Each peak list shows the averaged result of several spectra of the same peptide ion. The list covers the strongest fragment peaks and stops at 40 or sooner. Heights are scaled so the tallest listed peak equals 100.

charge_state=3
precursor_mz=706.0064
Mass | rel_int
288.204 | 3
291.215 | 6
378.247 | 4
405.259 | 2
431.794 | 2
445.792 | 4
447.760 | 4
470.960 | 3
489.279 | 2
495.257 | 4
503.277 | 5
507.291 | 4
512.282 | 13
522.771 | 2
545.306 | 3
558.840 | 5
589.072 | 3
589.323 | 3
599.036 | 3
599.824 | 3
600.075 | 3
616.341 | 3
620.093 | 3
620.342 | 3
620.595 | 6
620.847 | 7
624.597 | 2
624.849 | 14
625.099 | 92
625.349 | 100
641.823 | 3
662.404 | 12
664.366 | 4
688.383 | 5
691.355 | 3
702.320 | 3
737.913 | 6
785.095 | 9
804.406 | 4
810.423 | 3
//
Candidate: [iTRAQ4plex]-NINEDNNNPHNYQNK[iTRAQ4plex]
Estimated probability: 0.90
PTMs: an iTRAQ 4-plex tag on the N-terminus and an iTRAQ 4-plex tag on K15; Chemical formula: C82[13C]6H134N28[15N]2O31
Assignments:
291.215,y1
405.259,y2
522.771,y7²⁺
702.320,b11-NH3²⁺
810.423,y5

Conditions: The sample under study is from Plasmodium falciparum. Fragmented by HCD.